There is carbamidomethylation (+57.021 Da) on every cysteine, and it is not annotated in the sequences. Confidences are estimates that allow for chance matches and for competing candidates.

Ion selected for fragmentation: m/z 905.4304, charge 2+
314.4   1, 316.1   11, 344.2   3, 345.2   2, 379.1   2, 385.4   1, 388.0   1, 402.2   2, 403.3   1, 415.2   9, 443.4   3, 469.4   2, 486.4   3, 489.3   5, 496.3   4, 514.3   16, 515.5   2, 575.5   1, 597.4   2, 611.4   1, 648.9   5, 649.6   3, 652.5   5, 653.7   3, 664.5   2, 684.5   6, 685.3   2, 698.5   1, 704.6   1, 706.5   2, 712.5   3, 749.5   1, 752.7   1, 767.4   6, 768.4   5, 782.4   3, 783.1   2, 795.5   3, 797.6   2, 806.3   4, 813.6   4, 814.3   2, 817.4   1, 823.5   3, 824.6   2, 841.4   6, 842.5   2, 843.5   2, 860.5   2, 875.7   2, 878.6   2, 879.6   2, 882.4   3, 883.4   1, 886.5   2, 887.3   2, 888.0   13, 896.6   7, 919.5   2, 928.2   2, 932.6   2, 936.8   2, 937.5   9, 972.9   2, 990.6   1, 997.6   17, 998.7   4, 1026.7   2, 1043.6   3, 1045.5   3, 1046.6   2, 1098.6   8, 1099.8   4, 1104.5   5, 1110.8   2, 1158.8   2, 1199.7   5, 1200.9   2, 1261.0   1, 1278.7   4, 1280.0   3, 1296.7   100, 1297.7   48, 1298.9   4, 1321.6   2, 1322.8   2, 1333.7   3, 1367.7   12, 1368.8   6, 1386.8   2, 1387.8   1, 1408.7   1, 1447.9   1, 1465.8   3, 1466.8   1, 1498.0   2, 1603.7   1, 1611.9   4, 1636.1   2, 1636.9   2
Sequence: VVDEAPTTTEDYSGGLR
Estimated confidence: low
Not ruled out: VVDEAPTTTEDYSGGIR, low
Measured neutral mass: 1808.846 Da
Matched peaks (top candidate): 489.3 [y5]; 652.5 [y6]; 767.4 [y7]; 997.6 [y9]; 1098.6 [y10]; 1199.7 [y11]; 1296.7 [y12]; 648.9 [y12²⁺]; 1367.7 [y13]; 1611.9 [y15]; 443.4 [b4]; 514.3 [b5]; 712.5 [b7]; 813.6 [b8]; 1043.6 [b10]; 1321.6 [b12]; 1408.7 [b13]; 1465.8 [b14]; 1278.7 [y12-H2O]; 496.3 [b5-H2O]; 795.5 [b8-H2O]; 415.2 [a4]; 486.4 [a5]; 998.7 [y9+i]; 1297.7 [y12+i]; 1322.8 [b12+i]; 1368.8 [y13+i]; 1466.8 [b14+i]

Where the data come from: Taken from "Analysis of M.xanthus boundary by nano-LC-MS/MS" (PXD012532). The sample was obtained from Myxococcus xanthus DK 1622. Recorded for this sample: strain: DK1622; material: colony cells from interaction zone; medium: CTT agar (1.5%); pairing: wild type with wild type (non-boundary); genotype: wild type. The enzyme used for digestion was trypsin. Fragmentation: CID; instrument: LTQ Orbitrap Velos. The fragment scans are low resolution (about ±0.5 m/z).